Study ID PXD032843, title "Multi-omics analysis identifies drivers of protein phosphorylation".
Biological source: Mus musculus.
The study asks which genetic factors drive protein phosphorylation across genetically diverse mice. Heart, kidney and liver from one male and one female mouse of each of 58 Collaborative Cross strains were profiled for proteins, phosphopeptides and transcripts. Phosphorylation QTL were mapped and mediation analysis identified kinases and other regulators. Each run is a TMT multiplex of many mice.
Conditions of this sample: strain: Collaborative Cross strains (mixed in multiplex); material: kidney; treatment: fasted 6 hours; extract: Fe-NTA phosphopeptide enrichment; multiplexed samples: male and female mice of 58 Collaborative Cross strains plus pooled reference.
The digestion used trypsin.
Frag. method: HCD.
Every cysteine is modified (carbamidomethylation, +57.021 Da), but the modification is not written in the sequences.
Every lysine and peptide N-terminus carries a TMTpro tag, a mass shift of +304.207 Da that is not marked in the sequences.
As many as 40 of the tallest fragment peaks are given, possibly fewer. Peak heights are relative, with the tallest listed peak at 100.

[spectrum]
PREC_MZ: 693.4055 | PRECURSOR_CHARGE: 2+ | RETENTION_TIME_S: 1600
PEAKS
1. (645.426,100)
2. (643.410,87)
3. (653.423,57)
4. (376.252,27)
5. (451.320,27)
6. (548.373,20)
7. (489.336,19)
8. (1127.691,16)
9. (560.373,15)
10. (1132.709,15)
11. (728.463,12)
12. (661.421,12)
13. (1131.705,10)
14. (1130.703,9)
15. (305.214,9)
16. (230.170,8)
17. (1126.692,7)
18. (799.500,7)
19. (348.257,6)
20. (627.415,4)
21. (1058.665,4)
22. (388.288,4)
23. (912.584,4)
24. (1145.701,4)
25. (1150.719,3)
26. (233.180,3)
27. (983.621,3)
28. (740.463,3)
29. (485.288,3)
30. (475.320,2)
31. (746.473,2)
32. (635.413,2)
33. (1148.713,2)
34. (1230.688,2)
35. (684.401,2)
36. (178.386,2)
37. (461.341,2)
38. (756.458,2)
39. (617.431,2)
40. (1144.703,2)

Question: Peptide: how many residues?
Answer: 7 amino acid residues.

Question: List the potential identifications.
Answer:
1. ALAT[+79.9663]PPK - high

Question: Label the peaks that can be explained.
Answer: 305.21: cleaved tag; 348.26: a1; 376.25: b1; 451.32: y1; 461.34: a2; 489.34: b2; 548.37: y2; 560.37: b3; 627.42: y3-H2O; 643.41: b4-H3PO4; 645.43: y3; 684.40: p-H2O++; 728.46: y4-H3PO4; 740.46: b5-H3PO4; 799.50: y5-H3PO4; 912.58: y6-H3PO4

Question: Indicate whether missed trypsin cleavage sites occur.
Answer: Missed sites: 0.

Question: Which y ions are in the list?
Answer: y1, y2 and y3.